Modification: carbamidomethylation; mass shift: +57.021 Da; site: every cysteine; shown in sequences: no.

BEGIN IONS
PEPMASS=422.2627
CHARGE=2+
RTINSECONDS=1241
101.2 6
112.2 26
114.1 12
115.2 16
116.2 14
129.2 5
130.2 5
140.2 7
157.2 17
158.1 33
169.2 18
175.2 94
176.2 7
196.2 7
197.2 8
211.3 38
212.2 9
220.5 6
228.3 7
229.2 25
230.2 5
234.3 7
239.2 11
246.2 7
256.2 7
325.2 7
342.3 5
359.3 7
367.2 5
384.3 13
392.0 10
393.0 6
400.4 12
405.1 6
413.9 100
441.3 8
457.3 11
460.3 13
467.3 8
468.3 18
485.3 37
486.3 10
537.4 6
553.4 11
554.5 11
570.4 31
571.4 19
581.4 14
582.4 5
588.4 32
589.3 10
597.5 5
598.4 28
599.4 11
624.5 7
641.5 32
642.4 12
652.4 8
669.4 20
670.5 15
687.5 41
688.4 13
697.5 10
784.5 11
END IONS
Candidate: RVQTLAR (0.99)
Modifications: none | Monoisotopic mass: 842.5086 Da | Error: +2.6 ppm | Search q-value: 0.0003 | Species: Trypanosoma brucei | Precursor neutral mass: 842.511 Da
Assignments: 129.2 a1 | 157.2 y1-H2O | 158.1 y1-NH3 | 175.2 y1 | 239.2 b2-NH3 | 246.2 y2 | 256.2 b2 | 342.3 y3-NH3 | 359.3 y3 | 367.2 b3-NH3 | 384.3 b3 | 457.3 a4 | 460.3 y4 | 467.3 b4-H2O | 468.3 b4-NH3 | 485.3 b4 | 486.3 b4 iso1 | 581.4 b5-NH3 | 582.4 b5-NH3 iso1 | 588.4 y5 | 589.3 y5 iso1 | 598.4 b5 | 599.4 b5 iso1 | 652.4 b6-NH3 | 669.4 b6 | 687.5 y6 | 688.4 y6 iso1

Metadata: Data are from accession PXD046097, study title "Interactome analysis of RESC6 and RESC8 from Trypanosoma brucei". Source organism: Trypanosoma brucei. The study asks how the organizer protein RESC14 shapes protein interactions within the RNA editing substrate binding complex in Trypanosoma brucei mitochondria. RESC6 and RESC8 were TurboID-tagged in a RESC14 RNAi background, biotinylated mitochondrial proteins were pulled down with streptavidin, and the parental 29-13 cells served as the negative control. Sample conditions: strain: procyclic form 29-13; material: mitochondrial extract; extract: streptavidin pulldown of biotinylated proteins; genotype: RESC6-TurboID, RESC14 RNAi. Protease used: trypsin. Spectra from Orbitrap Fusion Lumos, fragmentation method HCD. Fragment tolerance: 0.5 m/z.